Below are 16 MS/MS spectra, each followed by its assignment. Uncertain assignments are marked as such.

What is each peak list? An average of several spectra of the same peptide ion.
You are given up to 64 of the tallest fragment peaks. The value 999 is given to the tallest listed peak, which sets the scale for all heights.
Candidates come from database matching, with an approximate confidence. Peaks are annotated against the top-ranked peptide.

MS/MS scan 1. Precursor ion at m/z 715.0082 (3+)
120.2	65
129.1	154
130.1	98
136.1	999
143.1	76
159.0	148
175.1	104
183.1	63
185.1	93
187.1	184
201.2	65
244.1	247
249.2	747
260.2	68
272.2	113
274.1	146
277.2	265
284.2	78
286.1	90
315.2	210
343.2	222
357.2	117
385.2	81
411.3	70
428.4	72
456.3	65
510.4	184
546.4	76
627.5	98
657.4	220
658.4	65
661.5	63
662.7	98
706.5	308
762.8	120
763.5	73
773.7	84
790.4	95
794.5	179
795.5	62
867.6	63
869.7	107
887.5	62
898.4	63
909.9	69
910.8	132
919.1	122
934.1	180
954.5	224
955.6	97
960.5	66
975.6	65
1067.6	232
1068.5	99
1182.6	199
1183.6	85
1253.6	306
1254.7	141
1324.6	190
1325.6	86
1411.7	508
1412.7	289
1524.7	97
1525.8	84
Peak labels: 120.2 is immonium F, 136.1 is immonium Y, 175.1 is y1, 249.2 is a2, 277.2 is b2, 510.4 is y4, 627.5 is y10 2+, 657.4 is y5, 658.4 is y5 isotope, 662.7 is y11 2+, 706.5 is y12 2+, 762.8 is y13 2+, 794.5 is y6, 795.5 is y6 isotope, 898.4 is y16 2+, 934.1 is y17 2+, 954.5 is y7, 955.6 is y7 isotope, 1067.6 is y8, 1068.5 is y8 isotope, 1182.6 is y9, 1183.6 is y9 isotope, 1253.6 is y10, 1254.7 is y10 isotope, 1324.6 is y11, 1325.6 is y11 isotope, 1411.7 is y12, 1412.7 is y12 isotope, 1524.7 is y13, 1525.8 is y13 isotope
Likeliest peptide: YLAGDVISAADLC[+57.0215]HFGFMR (prob. 0.99)
Modifications: carbamidomethylation on C13 | Stretches of unproven order: Y1-L2, G4-V6, G16-M18

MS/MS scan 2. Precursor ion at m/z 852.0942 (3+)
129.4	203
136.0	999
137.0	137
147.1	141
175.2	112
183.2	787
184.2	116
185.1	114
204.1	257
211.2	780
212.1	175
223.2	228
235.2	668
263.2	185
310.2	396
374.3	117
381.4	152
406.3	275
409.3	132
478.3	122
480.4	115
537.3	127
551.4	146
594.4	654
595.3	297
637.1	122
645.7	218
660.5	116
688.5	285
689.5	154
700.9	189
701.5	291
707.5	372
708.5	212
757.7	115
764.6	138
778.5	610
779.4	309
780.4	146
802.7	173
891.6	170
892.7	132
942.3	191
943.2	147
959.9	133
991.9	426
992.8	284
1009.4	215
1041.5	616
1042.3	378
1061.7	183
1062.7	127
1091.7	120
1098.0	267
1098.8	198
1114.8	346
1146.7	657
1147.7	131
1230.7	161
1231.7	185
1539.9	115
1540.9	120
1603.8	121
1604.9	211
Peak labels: 136.0 is immonium Y, 147.1 is y1, 204.1 is y2, 235.2 is a2, 263.2 is b2, 406.3 is y4, 537.3 is y5, 594.4 is y6, 595.3 is y6 isotope, 707.5 is y7, 708.5 is y7 isotope, 778.5 is y8, 779.4 is y8 isotope, 891.6 is y9, 991.9 is y19 2+, 1009.4 is b19 2+, 1041.5 is y20 2+, 1098.0 is y21 2+, 1146.7 is y22 2+, 1231.7 is y12, 1604.9 is y15
Likeliest peptide: VYPLVVAAHPM[+15.9949]EPN[+0.9840]QIAIGMSDGK (prob. 0.60) or VYPLVVAAHPM[+15.9949]EPNQ[+0.9840]IAIGMSDGK (prob. 0.40)

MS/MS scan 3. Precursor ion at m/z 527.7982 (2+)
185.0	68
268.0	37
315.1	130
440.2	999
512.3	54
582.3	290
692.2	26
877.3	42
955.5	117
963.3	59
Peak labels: 440.2 is y4, 582.3 is y6, 955.5 is y10
Likeliest peptide: VSNTAAAPPVK (prob. 0.90)
Modifications: none | Stretches of unproven order: S2-A5, P8-K11

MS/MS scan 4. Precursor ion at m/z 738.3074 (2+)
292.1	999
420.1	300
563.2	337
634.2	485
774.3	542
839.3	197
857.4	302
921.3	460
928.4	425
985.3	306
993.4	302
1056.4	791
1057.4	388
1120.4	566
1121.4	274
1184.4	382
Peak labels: 292.1 is b2, 420.1 is b3, 563.2 is y4, 634.2 is y5, 985.3 is y8, 1056.4 is y9, 1057.4 is y9 isotope, 1184.4 is y10
Likeliest peptide: YQQAM[+15.9949]GM[+15.9949]AVEC[+57.0215]R (prob. 0.90)
Modifications: oxidation on M5, oxidation on M7 and carbamidomethylation on C11 | Stretches of unproven order: Y1-Q2, M5-M7, V9-R12

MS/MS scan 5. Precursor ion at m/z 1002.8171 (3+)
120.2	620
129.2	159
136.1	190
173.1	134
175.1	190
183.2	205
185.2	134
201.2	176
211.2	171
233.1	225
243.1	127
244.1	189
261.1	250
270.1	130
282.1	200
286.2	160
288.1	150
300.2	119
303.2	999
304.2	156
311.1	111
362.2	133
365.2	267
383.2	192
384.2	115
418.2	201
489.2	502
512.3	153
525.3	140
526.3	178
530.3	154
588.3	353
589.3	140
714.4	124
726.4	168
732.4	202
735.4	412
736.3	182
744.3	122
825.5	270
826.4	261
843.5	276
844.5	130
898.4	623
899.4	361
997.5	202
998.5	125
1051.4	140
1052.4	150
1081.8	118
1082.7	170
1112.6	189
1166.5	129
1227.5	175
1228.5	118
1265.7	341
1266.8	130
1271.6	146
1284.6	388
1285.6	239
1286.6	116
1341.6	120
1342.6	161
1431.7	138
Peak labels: 120.2 is immonium F, 136.1 is immonium Y, 173.1 is a2, 175.1 is y1, 183.2 is b2-H2O, 201.2 is b2, 270.1 is b3-H2O, 286.2 is y2-NH3, 288.1 is b3, 303.2 is y2, 383.2 is b4-H2O, 418.2 is y3, 489.2 is y4, 512.3 is b5-H2O, 530.3 is b5, 588.3 is y5, 589.3 is y5 isotope, 735.4 is y6, 736.3 is y6 isotope, 898.4 is y7, 899.4 is y7 isotope, 997.5 is y8, 998.5 is y8 isotope, 1112.6 is y9, 1227.5 is y10, 1228.5 is y10 isotope, 1284.6 is y11, 1285.6 is y11 isotope, 1431.7 is y12
Likeliest peptide: VTSLQ[+0.9840]NTVPLATFSDFGDDVYFVADQR (prob. 0.80) or VTSLQN[+0.9840]TVPLATFSDFGDDVYFVADQR (prob. 0.15)

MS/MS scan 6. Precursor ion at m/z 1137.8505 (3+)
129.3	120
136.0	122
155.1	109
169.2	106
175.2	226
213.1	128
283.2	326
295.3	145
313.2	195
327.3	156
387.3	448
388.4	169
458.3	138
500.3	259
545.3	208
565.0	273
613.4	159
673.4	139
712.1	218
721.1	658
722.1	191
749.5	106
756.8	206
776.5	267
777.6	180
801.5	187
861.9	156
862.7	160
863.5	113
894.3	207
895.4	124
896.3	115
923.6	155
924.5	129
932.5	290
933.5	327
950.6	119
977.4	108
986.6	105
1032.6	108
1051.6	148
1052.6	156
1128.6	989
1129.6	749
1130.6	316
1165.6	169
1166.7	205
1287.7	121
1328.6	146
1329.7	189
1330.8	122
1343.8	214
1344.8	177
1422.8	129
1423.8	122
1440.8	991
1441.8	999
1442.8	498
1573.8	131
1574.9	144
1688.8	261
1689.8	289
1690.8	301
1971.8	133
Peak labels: 136.0 is immonium Y, 175.2 is y1, 387.3 is y3, 458.3 is y4, 500.3 is b4, 545.3 is y5, 565.0 is y10 2+, 613.4 is b5, 673.4 is y6, 721.1 is y14 2+, 756.8 is y15 2+, 776.5 is b6, 801.5 is y7, 861.9 is y17 2+, 923.6 is b7, 932.5 is y8, 977.4 is y19 2+ or b16-H2O 2+, 986.6 is b16 2+, 1051.6 is b8, 1128.6 is y10, 1129.6 is y10 isotope, 1165.6 is b9, 1328.6 is b10, 1343.8 is y13, 1344.8 is y13 isotope, 1422.8 is y14-H2O, 1423.8 is y14-H2O isotope, 1440.8 is y14, 1441.8 is b11-H2O, 1442.8 is b11-H2O isotope, 1574.9 is b12, 1971.8 is b16
Likeliest peptide: VREDLYFQNYMN[+0.9840]DPNAPGGTPVMQQSAPDR (prob. 0.55) or VREDLYFQN[+0.9840]YMNDPNAPGGTPVMQQSAPDR (prob. 0.15) or VREDLYFQNYMNDPN[+0.9840]APGGTPVMQQSAPDR (prob. 0.10) or VREDLYFQ[+0.9840]NYMNDPNAPGGTPVMQQSAPDR (prob. 0.10)

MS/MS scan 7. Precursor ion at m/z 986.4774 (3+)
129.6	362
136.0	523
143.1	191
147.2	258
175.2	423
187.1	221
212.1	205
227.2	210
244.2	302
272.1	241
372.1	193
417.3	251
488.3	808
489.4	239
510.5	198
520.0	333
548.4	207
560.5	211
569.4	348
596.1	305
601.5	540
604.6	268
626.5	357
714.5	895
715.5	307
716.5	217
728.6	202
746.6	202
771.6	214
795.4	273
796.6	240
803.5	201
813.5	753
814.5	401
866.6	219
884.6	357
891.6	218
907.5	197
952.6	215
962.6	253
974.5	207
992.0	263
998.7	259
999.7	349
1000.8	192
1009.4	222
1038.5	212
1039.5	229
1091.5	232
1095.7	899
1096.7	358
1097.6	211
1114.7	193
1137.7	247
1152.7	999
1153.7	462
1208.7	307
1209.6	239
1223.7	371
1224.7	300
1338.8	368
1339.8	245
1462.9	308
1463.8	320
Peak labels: 136.0 is immonium Y, 175.2 is y1, 417.3 is y3, 488.3 is y4, 489.4 is y4 isotope, 520.0 is b9 2+, 548.4 is y10 2+, 569.4 is b10 2+, 601.5 is y5, 714.5 is y6, 715.5 is y6 isotope, 813.5 is y7 or b7, 866.6 is y8-H2O or y16-H2O 2+, 884.6 is y8, 998.7 is y9, 1038.5 is b9, 1095.7 is y10, 1096.7 is y10 isotope, 1114.7 is y21-H2O 2+, 1137.7 is b10, 1152.7 is y11, 1153.7 is y11 isotope, 1208.7 is b11, 1209.6 is b11 isotope, 1223.7 is y12, 1224.7 is y12 isotope, 1338.8 is y13, 1339.8 is y13 isotope
Likeliest peptide: WN[+0.9840]HSEGTPQVAYTFDAGPNAVLIAQNR (prob. 0.55) or WNHSEGTPQ[+0.9840]VAYTFDAGPNAVLIAQNR (prob. 0.45)

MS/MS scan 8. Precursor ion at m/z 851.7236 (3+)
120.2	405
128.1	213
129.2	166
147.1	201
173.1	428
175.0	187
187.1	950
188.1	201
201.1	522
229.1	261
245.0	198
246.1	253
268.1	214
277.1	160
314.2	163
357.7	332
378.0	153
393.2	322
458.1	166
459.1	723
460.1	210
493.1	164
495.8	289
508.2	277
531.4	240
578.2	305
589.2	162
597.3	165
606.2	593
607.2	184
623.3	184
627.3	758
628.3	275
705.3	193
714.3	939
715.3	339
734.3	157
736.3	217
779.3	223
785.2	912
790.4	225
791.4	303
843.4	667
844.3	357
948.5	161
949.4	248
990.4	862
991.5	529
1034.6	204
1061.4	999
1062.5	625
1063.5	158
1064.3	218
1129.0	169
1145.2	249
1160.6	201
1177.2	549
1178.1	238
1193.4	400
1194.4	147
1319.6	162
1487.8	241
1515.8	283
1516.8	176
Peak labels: 120.2 is immonium F, 173.1 is a2, 175.0 is y1, 201.1 is b2, 314.2 is y5 2+, 357.7 is y6 2+, 459.1 is y3, 460.1 is y3 isotope, 495.8 is y8 2+, 531.4 is y9 2+, 627.3 is y5, 628.3 is y5 isotope, 714.3 is y6, 715.3 is y6 isotope, 785.2 is y22 3+, 843.4 is y7, 844.3 is y7 isotope, 948.5 is y17 2+, 990.4 is y8, 991.5 is y8 isotope, 1034.6 is y19 2+, 1061.4 is y9, 1062.5 is y9 isotope, 1160.6 is y10, 1177.2 is y22 2+
Likeliest peptide: VTPSTTAM[+15.9949]ESGADEVAFESPAHFR (prob. 0.90)
Modifications: oxidation on M8 | Stretches of unproven order: V1-T2, P3-T5, T6-A7, M8-E14, P20-A21, H22-F23

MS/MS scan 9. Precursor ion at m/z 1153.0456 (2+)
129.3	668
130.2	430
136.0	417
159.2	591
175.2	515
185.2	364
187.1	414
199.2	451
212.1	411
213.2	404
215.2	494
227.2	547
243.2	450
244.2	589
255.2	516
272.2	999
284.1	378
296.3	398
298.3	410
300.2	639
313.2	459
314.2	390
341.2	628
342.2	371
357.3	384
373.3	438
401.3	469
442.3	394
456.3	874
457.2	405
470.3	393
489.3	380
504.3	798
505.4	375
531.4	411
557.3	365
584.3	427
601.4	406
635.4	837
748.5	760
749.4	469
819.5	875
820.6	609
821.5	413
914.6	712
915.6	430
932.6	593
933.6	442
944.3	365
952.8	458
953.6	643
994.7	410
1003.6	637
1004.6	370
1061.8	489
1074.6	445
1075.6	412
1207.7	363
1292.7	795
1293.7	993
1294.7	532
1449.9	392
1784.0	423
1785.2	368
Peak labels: 272.2 is a2, 300.2 is b2, 373.3 is a3, 401.3 is b3, 504.3 is y4, 635.4 is y5, 748.5 is y6, 749.4 is y6 isotope, 819.5 is y7, 932.6 is y8, 933.6 is y8 isotope, 1003.6 is y9, 1004.6 is y9 isotope, 1074.6 is y10, 1292.7 is y12
Likeliest peptide: WLTPN[+0.9840]EDGVSMAALALMNQDK (prob. 0.85) or WLTPNEDGVSMAALALMNQ[+0.9840]DK (prob. 0.10)
Modifications: deamidation on N5 | Stretches of unproven order: W1-L2, P4-V9, S10-M11, N18-K21

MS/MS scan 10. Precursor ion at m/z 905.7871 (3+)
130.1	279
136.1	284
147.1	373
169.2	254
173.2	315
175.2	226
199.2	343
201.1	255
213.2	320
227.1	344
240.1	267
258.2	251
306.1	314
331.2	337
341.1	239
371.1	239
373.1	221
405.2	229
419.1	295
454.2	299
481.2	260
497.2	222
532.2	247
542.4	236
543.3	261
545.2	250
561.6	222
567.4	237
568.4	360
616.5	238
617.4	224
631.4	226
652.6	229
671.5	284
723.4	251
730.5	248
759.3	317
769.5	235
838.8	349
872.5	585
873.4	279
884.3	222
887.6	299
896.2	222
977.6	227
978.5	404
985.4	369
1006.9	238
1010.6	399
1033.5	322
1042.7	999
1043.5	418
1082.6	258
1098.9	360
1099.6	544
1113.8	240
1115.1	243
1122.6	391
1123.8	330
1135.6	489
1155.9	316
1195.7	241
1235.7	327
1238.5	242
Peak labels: 130.1 is y1-NH3, 147.1 is y1, 173.2 is a2, 201.1 is b2, 240.1 is b3-H2O, 258.2 is b3, 331.2 is y3, 405.2 is b4, 454.2 is b8 2+, 543.3 is y5, 631.4 is b6, 723.4 is y13-H2O 2+, 759.3 is y7, 872.5 is y8, 873.4 is y8 isotope, 978.5 is y17 2+, 985.4 is y9, 1099.6 is y19 2+, 1122.6 is y10, 1123.8 is y10 isotope, 1135.6 is b20 2+, 1155.9 is y20 2+, 1235.7 is y11
Likeliest peptide: VTGM[+15.9949]LLEM[+15.9949]DQ[+0.9840]TEVLHLLESPDALK (prob. 0.99)
Modifications: oxidation on M4, oxidation on M8 and deamidation on Q10 | Stretches of unproven order: V1-T2, D9-V13, E18-S19, A22-L23

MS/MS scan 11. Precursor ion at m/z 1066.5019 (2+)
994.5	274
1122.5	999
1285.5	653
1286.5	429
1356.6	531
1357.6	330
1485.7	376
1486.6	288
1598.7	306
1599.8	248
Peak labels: 994.5 is y9, 1122.5 is y11, 1285.5 is y12, 1286.5 is y12 isotope, 1356.6 is y13, 1357.6 is y13 isotope, 1485.7 is y14, 1486.6 is y14 isotope, 1598.7 is y15, 1599.8 is y15 isotope
Likeliest peptide: YLASVIEAYGADGC[+57.0215]ADVTTR (prob. 0.90)
Modifications: carbamidomethylation on C14 | Stretches of unproven order: Y1-V5, G10-A11, D12-R20

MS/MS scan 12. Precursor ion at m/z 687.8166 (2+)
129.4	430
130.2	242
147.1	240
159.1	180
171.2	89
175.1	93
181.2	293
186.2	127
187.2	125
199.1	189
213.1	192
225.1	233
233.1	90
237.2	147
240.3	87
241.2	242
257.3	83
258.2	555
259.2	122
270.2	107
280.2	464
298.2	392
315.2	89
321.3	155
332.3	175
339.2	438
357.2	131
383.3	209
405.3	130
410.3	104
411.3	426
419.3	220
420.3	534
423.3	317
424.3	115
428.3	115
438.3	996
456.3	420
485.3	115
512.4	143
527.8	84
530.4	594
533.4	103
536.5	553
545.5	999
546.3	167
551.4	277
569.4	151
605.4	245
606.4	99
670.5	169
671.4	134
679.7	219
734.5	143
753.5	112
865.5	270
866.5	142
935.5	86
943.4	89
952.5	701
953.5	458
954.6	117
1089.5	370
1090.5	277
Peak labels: 147.1 is y1, 257.3 is y2-H2O, 258.2 is a2, 315.2 is y3-NH3, 332.3 is y3, 405.3 is b3-H2O, 419.3 is y4, 423.3 is b3, 424.3 is b3 isotope, 545.5 is y9 2+, 605.4 is y5, 606.4 is y5 isotope, 734.5 is y6, 865.5 is y7, 866.5 is y7 isotope, 935.5 is y8-NH3, 952.5 is y8, 953.5 is y8 isotope, 1089.5 is y9, 1090.5 is y9 isotope
Likeliest peptide: WVHSMEWSGQK (prob. 0.99)
Modifications: none | Stretches of unproven order: W1-V2, G9-Q10

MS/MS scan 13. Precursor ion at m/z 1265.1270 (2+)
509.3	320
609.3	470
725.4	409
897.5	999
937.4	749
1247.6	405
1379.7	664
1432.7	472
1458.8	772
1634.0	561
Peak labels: 897.5 is b8, 937.4 is b9-NH3, 1379.7 is y12
Likeliest peptide: VPTINQEDGVPGTEPTETLQTFR (prob. 0.60)

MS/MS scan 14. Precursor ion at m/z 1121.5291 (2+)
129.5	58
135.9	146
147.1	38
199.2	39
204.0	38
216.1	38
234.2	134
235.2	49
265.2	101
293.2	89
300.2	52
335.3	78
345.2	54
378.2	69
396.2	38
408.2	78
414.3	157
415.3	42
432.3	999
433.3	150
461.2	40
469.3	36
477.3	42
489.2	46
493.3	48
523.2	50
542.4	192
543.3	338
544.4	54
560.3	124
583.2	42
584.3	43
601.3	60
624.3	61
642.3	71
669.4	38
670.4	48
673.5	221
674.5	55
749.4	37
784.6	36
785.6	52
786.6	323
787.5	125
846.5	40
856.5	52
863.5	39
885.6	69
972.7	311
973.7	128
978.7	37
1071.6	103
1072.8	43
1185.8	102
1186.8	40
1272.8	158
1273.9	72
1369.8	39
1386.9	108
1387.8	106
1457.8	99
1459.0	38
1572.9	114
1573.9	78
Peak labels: 147.1 is y1, 216.1 is y2-H2O, 234.2 is y2, 265.2 is a2, 293.2 is b2, 335.3 is y3, 408.2 is b3, 414.3 is y4-H2O, 432.3 is y4, 433.3 is y4 isotope, 523.2 is b4, 542.4 is y5-H2O, 543.3 is y5-NH3, 544.4 is y5-NH3 isotope, 560.3 is y5, 642.3 is a5, 670.4 is b5, 673.5 is y6, 674.5 is y6 isotope, 786.6 is y7, 787.5 is y7 isotope, 856.5 is b7, 885.6 is y8, 972.7 is y9, 973.7 is y9 isotope, 1071.6 is y10, 1072.8 is y10 isotope, 1185.8 is y11, 1186.8 is y11 isotope, 1272.8 is y12, 1273.9 is y12 isotope, 1369.8 is y13-NH3, 1386.9 is y13, 1387.8 is y13 isotope, 1457.8 is y14, 1459.0 is y14 isotope, 1572.9 is y15, 1573.9 is y15 isotope
Likeliest peptide: YEDN[+0.9840]FDANSNVSVIIQPTSK (prob. 0.98)
Modifications: deamidation on N4 | Stretches of unproven order: Y1-E2

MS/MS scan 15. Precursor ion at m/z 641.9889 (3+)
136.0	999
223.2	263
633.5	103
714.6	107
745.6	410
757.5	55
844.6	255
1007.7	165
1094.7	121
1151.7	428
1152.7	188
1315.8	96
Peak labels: 136.0 is immonium Y, 223.2 is a2, 714.6 is y12 2+, 745.6 is y6, 844.6 is y7, 1007.7 is y8, 1094.7 is y9, 1151.7 is y10, 1152.7 is y10 isotope
Likeliest peptide: YSMDLYGSYVIESLRK (prob. 0.90)
Modifications: none | Stretches of unproven order: Y1-D4, L5-Y6, I11-K16

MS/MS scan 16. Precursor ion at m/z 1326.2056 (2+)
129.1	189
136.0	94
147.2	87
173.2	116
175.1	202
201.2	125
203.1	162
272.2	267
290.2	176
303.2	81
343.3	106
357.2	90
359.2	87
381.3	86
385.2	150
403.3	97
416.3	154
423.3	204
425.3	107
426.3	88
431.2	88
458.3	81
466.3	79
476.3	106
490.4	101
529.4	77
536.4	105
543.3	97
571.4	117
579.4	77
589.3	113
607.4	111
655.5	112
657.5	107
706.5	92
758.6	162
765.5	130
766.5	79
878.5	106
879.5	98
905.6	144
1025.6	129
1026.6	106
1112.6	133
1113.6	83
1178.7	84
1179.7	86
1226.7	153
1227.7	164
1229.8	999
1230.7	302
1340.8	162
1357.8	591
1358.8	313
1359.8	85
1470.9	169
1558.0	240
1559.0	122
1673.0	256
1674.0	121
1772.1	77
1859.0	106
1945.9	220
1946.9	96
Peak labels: 175.1 is y1, 203.1 is b2-H2O, 290.2 is b3-H2O, 303.2 is y2, 416.3 is y3, 466.3 is a5, 476.3 is b5-H2O, 529.4 is y4, 579.4 is a6, 589.3 is b6-H2O, 607.4 is b6, 657.5 is y5, 706.5 is b7, 758.6 is y6, 765.5 is a8, 905.6 is y7, 1229.8 is y10, 1230.7 is y10 isotope, 1340.8 is y11-NH3, 1357.8 is y11, 1358.8 is y11 isotope, 1470.9 is y12, 1558.0 is y13, 1559.0 is y13 isotope, 1673.0 is y14, 1674.0 is y14 isotope, 1772.1 is y15, 1859.0 is y16
Likeliest peptide: YGSSVLVSSVDSIQPNLFTQILQR (prob. 0.99)
Modifications: none | Stretches of unproven order: Y1-L6, P15-L17

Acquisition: Source species: Zea mays. These are HCD spectra. Fragment tolerance: 0.5 m/z.